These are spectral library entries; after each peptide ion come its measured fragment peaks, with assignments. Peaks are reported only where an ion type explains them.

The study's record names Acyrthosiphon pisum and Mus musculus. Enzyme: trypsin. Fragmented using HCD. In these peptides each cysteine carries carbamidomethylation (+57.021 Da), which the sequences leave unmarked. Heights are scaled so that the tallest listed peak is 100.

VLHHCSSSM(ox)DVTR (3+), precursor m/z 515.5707
110.071 100 immonium H
133.043 12 immonium C(cam)
158.093 9 y1-NH3
175.119 58 y1
185.165 39 a2
247.130 9 int. HH-CO
251.150 14 int. LH
259.140 15 y2-NH3
275.125 29 int. HH
276.167 22 y2
298.097 17 int. HC
350.219 20 b3
375.235 43 y3
459.283 10 a4
487.279 10 b4
490.262 47 y4
566.247 21 y10-CH4SO²⁺
573.300 29 y5-CH4SO
598.246 9 y10²⁺
637.297 13 y5
660.331 26 y6-CH4SO
724.327 10 y6
747.362 21 y7-CH4SO
834.394 27 y8-CH4SO
898.393 11 y8
994.426 39 y9-CH4SO
1131.482 12 y10-CH4SO
Estimated confidence: almost certain, 99%

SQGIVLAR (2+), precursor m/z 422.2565
143.118 3 int. GI-CO
158.092 4 y1-NH3
171.113 3 int. GI
175.119 18 y1
185.129 2 int. LA
185.165 2 int. IV-CO
188.103 2 a2
198.087 2 b2-H2O
199.071 5 b2-NH3
213.160 3 int. IV
216.098 20 b2
229.130 7 y2-NH3
246.156 6 y2
256.093 5 b3-NH3
270.181 11 int. GIV
273.119 12 b3
342.214 6 y3-NH3
359.240 13 y3
383.265 2 int. GIVL
441.282 2 y4-NH3
458.309 32 y4
571.393 11 y5
611.387 2 y6-NH3
628.414 100 y6
739.446 20 y7-NH3
Estimated confidence: almost certain, 99%

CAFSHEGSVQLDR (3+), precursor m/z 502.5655
110.071 100 immonium H
112.087 7 immonium R-NH3
120.081 33 immonium F
133.043 49 a1
158.092 9 y1-NH3
175.119 70 y1
197.103 9 int. SH-CO
204.080 61 a2
225.098 26 int. SH
232.075 15 b2
267.109 11 int. HE
273.119 9 y2-NH3
290.146 12 y2
372.167 9 int. FSH
403.230 25 y3
514.262 22 y4-NH3
520.760 18 y9²⁺
531.289 40 y4
564.275 9 y10²⁺
630.357 13 y5
717.388 13 y6
774.410 80 y7
858.320 7 b8-H2O
885.442 12 y8-H2O
886.432 7 y8-NH3
903.453 67 y8
1040.513 9 y9
Estimated confidence: almost certain, 99%